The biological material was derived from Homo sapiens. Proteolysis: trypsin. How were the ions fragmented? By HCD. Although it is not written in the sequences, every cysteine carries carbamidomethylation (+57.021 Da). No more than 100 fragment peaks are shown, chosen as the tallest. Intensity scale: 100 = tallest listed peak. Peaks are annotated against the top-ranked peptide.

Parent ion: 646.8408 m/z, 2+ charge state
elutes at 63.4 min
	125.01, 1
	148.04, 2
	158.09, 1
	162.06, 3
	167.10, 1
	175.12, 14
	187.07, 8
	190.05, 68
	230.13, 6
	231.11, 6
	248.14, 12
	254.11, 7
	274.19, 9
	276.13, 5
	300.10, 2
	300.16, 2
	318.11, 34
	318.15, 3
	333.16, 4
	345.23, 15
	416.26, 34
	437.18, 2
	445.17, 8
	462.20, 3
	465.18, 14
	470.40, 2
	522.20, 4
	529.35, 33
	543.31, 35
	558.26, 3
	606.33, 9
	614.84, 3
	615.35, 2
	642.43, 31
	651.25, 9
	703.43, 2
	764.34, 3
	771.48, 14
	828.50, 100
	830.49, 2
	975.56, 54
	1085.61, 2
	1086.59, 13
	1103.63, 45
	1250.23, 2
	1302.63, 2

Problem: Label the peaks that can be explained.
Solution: 175.12: y1+, 274.19: y2+, 345.23: y3+, 416.26: y4+, 529.35: y5+, 642.43: y6+, 771.48: y7+, 828.50: y8+, 975.56: y9+, 1103.63: y10+, 190.05: b1+, 318.11: b2+, 465.18: b3+, 522.20: b4+, 651.25: b5+, 764.34: b6+, 158.09: y1-NH3+, 1085.61: y10-H2O+, 1086.59: y10-NH3+, 543.31: y10-H2O++, 254.11: b2-CH4SO+, 300.10: b2-H2O+, 162.06: a1+, 437.18: a3+, 614.84: precursor-CH4SO++, 187.07: internal-GE, 248.14: internal-QF-CO, 276.13: internal-QF, 300.16: internal-GEL, 333.16: internal-QFG, 462.20: internal-QFGE

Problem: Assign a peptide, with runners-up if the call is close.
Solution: [+42.0106]-M[+15.9949]QFGELLAAVR
Reliability: 99%

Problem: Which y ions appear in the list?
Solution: y1, y2, y3, y4, y5, y6, y7, y8, y9 and y10.

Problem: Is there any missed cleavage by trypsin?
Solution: No.